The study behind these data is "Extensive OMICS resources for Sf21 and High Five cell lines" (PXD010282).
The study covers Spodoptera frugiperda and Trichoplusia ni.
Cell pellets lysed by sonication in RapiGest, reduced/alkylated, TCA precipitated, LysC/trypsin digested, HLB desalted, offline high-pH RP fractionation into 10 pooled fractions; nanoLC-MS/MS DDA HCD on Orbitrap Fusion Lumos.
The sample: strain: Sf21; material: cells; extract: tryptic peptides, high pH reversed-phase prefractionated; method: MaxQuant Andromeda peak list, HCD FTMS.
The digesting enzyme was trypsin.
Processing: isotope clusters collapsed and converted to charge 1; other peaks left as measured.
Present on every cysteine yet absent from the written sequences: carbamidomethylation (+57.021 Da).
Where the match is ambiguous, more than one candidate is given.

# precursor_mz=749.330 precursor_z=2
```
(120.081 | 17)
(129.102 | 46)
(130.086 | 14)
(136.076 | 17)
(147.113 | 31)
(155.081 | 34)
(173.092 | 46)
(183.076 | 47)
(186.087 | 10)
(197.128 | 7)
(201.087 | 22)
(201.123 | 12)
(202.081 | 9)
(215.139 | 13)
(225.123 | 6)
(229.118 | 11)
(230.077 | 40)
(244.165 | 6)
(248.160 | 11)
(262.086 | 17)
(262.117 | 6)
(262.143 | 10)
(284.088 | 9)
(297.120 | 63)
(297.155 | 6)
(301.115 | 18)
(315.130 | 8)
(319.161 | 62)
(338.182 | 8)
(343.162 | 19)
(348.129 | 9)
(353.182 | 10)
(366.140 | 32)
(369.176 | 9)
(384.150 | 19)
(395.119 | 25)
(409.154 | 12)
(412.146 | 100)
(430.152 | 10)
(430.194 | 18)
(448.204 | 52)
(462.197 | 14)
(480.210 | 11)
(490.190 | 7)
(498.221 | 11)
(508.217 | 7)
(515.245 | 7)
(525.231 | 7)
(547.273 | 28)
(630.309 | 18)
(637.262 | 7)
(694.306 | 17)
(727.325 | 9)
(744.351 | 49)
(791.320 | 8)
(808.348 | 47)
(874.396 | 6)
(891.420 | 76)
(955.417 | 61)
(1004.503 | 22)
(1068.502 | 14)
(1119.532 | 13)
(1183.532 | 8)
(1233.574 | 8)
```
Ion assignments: 147.113 y1+; 262.143 y2+; 319.161 y3+; 448.204 y4+; 547.273 y5+; 694.306 y6+; 808.348 y7+; 955.417 y8+; 1068.502 y9+; 1183.532 y10+; 201.087 b2+; 315.130 b3+; 430.152 b4+; 129.102 y1-H2O+; 130.086 y1-NH3+; 430.194 y4-H2O+; 630.309 y6-CH4SO+; 744.351 y7-CH4SO+; 791.320 y7-NH3+; 891.420 y8-CH4SO+; 1004.503 y9-CH4SO+; 1119.532 y10-CH4SO+; 1233.574 y11-CH4SO+; 183.076 b2-H2O+; 297.120 b3-H2O+; 412.146 b4-H2O+; 525.231 b5-H2O+; 173.092 a2+; 186.087 internal AN; 201.123 internal DL-CO; 202.081 internal ND-CO; 229.118 internal DL; 230.077 internal ND; 262.086 internal NM(ox); 262.117 internal FN; 301.115 internal AND; 343.162 internal NDL; 409.154 internal FNM(ox); 120.081 imm. F
Candidate peptides:
1) EANDLFNM(ox)VEGDK | firm, 99%
Molecular formula: C62H96N16O25S; Monoisotopic mass: 1496.6453 Da; Share of listed intensity explained: 78%; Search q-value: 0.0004; Order taken from the database: E1-A2